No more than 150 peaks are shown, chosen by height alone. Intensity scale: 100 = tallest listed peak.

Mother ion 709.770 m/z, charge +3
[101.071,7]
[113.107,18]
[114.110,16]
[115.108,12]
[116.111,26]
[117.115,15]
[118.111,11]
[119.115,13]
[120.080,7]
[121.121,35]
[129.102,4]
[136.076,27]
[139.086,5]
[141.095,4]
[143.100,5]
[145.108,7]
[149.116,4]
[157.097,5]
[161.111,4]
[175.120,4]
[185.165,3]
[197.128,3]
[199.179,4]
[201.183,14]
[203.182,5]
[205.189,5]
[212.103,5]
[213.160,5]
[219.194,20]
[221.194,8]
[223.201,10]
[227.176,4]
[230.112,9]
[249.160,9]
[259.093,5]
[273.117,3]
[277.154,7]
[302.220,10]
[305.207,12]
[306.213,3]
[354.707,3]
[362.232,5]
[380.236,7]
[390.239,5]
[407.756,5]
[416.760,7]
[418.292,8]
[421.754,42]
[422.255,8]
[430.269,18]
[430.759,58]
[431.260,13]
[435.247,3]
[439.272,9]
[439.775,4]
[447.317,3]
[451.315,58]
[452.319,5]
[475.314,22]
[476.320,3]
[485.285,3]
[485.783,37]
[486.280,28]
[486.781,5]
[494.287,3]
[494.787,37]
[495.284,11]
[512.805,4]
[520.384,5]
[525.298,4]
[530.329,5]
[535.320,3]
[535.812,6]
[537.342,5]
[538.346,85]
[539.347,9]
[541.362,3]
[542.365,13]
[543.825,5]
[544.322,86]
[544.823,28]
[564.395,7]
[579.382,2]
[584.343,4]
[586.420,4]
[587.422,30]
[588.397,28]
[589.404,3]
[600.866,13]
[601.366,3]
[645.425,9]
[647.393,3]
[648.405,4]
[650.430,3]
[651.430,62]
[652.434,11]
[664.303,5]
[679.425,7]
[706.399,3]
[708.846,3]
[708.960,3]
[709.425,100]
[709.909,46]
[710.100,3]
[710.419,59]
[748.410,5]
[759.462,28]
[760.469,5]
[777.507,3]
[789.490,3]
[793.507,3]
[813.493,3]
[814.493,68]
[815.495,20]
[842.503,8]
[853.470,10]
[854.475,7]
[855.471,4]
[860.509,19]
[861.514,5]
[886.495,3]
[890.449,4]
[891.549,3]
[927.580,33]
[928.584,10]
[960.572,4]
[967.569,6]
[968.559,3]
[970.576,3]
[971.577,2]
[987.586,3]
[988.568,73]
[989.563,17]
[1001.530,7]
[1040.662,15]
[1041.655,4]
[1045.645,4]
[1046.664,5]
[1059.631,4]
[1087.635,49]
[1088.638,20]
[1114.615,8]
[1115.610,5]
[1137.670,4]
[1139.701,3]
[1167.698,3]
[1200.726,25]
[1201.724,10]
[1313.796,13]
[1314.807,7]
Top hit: [+304.2054]-GLLGNTQVLLYLSK[+304.2054]
Confidence in the match: 0.99
Mods: an iTRAQ 8-plex tag on the N-terminus and an iTRAQ 8-plex tag on K14; Matched intensity: 49%; Cleavages seen: 13 of 13; Measured neutral mass: 2126.288 Da; Order not shown by the fragments: none
Assigned peaks: Imm-Q (101.071), tag reporter (113.107), tag reporter (114.110), tag reporter (115.108), tag reporter (116.111), tag reporter (117.115), tag reporter (118.111), tag reporter (119.115), tag reporter (121.121), Imm-Y (136.076), internal-VL-CO (185.165), internal-LL-CO (199.179), internal-TQ-H2O (212.103), internal-VL (213.160), internal-LL (227.176), internal-TQ (230.112), internal-LY-CO (249.160), internal-GNT (273.117), internal-LY (277.154), b1 (362.232), internal-LLY (390.239), y4++ (407.756), a2 (447.317), y1 (451.315), y1 iso1 (452.319), b2 (475.314), b2 iso1 (476.320), y2 (538.346), y2 iso1 (539.347), b3 (588.397), b3 iso1 (589.404), b4 (645.425), y3 (651.430), y3 iso1 (652.434), b5 (759.462), b5 iso1 (760.469), y4 (814.493), y4 iso1 (815.495), b6-H2O (842.503), b6 (860.509), b6 iso1 (861.514), y5 (927.580), y5 iso1 (928.584), a7 (960.572), b7 (988.568), b7 iso1 (989.563), y6 (1040.662), b8 (1087.635), b8 iso1 (1088.638), b9 (1200.726), b9 iso1 (1201.724), b10 (1313.796), b10 iso1 (1314.807)

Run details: The sample is from Phaeodactylum tricornutum. The sample: material: cells. Proteins were proteolysed with trypsin. Run on LTQ Orbitrap Velos.